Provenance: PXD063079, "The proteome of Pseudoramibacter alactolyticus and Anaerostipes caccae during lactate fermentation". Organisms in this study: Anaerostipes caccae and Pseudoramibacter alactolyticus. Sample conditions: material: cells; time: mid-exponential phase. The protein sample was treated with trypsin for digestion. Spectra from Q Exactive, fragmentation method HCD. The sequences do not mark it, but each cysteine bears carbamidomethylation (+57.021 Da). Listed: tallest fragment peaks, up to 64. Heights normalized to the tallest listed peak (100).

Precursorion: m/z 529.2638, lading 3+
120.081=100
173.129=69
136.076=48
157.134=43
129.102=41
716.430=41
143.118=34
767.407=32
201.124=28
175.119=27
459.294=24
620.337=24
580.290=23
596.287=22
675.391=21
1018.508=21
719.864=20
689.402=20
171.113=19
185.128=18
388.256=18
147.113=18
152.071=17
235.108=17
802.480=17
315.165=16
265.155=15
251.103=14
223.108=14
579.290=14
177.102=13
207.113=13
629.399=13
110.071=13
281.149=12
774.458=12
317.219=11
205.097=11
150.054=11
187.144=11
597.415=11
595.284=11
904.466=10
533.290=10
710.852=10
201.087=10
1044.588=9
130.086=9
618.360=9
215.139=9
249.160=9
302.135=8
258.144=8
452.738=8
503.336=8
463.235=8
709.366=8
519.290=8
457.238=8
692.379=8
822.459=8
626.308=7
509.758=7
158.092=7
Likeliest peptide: FGSYINHFTGTSVR (secure)
Modified residues: none | Formula: C72H104N20O21 | Mass error: +0.7 ppm | Bonds covered: 8 of 13 | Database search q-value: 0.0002 | Protein: Oxidoreductase, aldo/keto reductase family protein (ANACAC_03429, B0MIH4) | Position in protein: 88-101 | Residues whose order the peaks leave open: S3-I5, G10-V13
Peak identities:
| m/z | ion |
|---|---|
| 110.07 | imm(H) |
| 120.08 | imm(F) |
| 136.08 | imm(Y) |
| 158.09 | y1-NH3 |
| 175.12 | y1 |
| 177.10 | a2 |
| 205.10 | b2 |
| 452.74 | y8^2 |
| 509.76 | y9^2 |
| 519.29 | y5 |
| 620.34 | y6 |
| 710.85 | y13-H2O^2 |
| 719.86 | y13^2 |
| 767.41 | y7 |
| 904.47 | y8 |
| 1018.51 | y9 |